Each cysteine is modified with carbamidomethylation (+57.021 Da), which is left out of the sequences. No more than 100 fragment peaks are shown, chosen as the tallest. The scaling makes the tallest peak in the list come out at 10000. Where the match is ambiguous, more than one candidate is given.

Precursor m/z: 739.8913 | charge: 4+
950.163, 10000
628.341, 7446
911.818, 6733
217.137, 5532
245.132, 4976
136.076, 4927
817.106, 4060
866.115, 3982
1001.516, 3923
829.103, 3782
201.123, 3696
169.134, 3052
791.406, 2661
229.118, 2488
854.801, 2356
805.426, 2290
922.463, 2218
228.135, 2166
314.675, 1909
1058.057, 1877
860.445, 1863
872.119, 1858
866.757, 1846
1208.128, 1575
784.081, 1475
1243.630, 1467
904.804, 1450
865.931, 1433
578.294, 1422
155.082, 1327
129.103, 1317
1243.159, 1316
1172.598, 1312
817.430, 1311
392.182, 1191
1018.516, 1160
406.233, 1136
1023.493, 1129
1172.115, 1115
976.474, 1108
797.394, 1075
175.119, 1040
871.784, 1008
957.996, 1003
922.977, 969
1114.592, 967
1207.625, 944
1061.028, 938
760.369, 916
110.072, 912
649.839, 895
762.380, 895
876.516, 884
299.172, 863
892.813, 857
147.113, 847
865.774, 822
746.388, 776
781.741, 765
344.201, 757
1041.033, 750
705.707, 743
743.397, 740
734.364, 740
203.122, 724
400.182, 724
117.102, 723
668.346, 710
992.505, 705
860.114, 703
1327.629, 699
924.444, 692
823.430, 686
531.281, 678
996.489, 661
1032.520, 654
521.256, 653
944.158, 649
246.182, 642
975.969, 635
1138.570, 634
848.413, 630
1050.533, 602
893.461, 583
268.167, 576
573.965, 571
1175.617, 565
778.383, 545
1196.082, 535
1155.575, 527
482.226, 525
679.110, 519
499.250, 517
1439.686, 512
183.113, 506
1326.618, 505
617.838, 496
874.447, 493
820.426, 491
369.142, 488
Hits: {"LMVQAADLLSAIHTSLHHGIQAQN[Deamidated]GTTK": "98%"}
Modified residues: deamidation on N24; Chemical formula: C127H210N38O41S; Mass error: +4.2 ppm; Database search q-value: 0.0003; Protein match: N-alpha-acetyltransferase 35, NatC auxiliary subunit (Naa35, Q6PHQ8); Location: 264-291; Taxon: Mus musculus; Neutral mass: 2955.536 Da; Residues whose order the peaks leave open: L1-M2, T14-H17, G19-I20, A22-Q23, G25-T27
Peak assignments:
  110.072 Imm-H
  129.103 y1-H2O
  147.113 y1
  217.137 a2
  245.132 b2
  299.172 int(VQA)
  344.201 b3
  406.233 y4
  521.256 y5
  578.294 y11²⁺
  705.707 y20³⁺
  743.397 y21³⁺
  746.388 b21³⁺
  781.741 y22³⁺
  797.394 y15²⁺
  805.426 y23³⁺
  829.103 y24³⁺
  848.413 y8
  865.931 y16²⁺
  871.784 y25³⁺
  872.119 y25³⁺+i
  904.804 y26³⁺
  922.463 y17²⁺
  957.996 y18²⁺
  992.505 y19-H2O²⁺
  1001.516 y19²⁺
  1018.516 y10
  1058.057 y20²⁺
  1114.592 y21²⁺
  1138.570 y11-NH3
  1155.575 y11
  1172.115 y22²⁺
  1207.625 y23²⁺
  1208.128 y23²⁺+i
  1243.159 y24²⁺

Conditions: organism=Mus musculus. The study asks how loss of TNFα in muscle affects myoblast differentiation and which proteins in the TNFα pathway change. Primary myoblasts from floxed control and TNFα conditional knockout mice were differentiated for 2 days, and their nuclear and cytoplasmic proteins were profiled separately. Sample conditions: material: primary myoblasts; genotype: floxed control (Tnf flox); time: 2 days differentiation; extract: nuclear protein fraction. Proteins were subjected to digestion with trypsin. Fragmentation was carried out by HCD, with Orbitrap Exploris 480 as the instrument.